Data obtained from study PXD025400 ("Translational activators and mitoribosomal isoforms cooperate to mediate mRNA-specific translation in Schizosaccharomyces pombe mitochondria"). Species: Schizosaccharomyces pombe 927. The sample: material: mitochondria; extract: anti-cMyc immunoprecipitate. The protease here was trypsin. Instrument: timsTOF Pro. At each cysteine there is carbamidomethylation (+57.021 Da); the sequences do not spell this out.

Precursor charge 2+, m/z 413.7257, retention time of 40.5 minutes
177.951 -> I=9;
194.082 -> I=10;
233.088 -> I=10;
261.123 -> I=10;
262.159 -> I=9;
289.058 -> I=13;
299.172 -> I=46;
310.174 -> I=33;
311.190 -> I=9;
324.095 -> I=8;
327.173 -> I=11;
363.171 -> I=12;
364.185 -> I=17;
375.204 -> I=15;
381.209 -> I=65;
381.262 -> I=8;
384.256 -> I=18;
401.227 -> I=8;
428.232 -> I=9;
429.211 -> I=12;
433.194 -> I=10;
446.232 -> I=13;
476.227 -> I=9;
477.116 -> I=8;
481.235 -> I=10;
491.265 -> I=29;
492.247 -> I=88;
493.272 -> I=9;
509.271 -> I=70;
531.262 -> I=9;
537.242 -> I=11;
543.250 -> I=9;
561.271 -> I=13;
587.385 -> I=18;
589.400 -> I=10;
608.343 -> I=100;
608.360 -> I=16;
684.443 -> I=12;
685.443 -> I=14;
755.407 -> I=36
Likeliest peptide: AFVQAYK
Estimated confidence: confident
Lower-ranked matches: n/a
PTMs: none | Calculated monoisotopic mass: 825.4385 Da | Precursor error: -2.0 ppm | Bond coverage: 5 of 6 | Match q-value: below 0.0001 | From protein: Mitochondrial import inner membrane translocase subunit tim16 (pam16, Q9C1W5) | Protein's organism: Schizosaccharomyces pombe | Measured neutral mass: 825.437 Da
Assigned peaks: 299.172 (int VQA) | 310.174 (y2) | 364.185 (y3-NH3) | 375.204 (int FVQ) | 381.209 (y3) | 428.232 (b4-H2O) | 429.211 (b4-NH3) | 446.232 (b4) | 492.247 (y4-NH3) | 509.271 (y4) | 608.343 (y5) | 755.407 (y6)